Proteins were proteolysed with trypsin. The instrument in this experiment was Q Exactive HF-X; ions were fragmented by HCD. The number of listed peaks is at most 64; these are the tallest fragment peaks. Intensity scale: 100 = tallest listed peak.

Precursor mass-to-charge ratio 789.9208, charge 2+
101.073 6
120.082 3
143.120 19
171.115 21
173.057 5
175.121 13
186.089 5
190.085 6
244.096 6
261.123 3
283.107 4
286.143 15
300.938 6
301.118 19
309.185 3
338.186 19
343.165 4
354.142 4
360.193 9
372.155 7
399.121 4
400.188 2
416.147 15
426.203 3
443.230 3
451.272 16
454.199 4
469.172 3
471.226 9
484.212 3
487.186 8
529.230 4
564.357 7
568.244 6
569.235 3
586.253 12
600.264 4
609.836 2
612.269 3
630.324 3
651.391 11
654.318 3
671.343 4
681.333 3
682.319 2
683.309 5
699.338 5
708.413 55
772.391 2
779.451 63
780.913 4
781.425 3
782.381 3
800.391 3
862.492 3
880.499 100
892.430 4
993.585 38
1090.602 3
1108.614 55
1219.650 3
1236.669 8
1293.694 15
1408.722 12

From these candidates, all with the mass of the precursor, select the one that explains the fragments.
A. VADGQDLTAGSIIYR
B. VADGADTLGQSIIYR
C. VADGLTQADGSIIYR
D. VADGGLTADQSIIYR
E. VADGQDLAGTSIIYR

Option A: VADGQDLTAGSIIYR.

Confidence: 99%
Explained peaks: y1 +R 175.121, y2 +Y 338.186, y3 +I 451.272, y4 +I 564.357, y5 +S 651.391, y6 +G 708.413, y7 +A 779.451, y8 +T 880.499, y9 +L 993.585, y10 +D 1108.614, y11 +Q 1236.669, y12 +G 1293.694, y13 +D 1408.722, b2 +VA 171.115, b3 +D 286.143, b4 +G 343.165, b5 +Q 471.226, b6 +D 586.253, b7 +L 699.338, b8 +T 800.391, y8-H2O 862.492, y10-H2O 1090.602, y11-NH3 1219.650, y11-H2O 2+ 609.836, b5-NH3 454.199, b6-H2O 568.244, b7-H2O 681.333, b7-NH3 682.319, b8-H2O 782.381, a2 143.120, a5 443.230, a7 671.343, a8 772.391, prec-H2O 2+ 780.913, int. DG 173.057, int. GQ 186.089, int. QD 244.096, int. DGQ 301.118, int. ADGQ 372.155, int. DGQD 416.147, immonium Q 101.073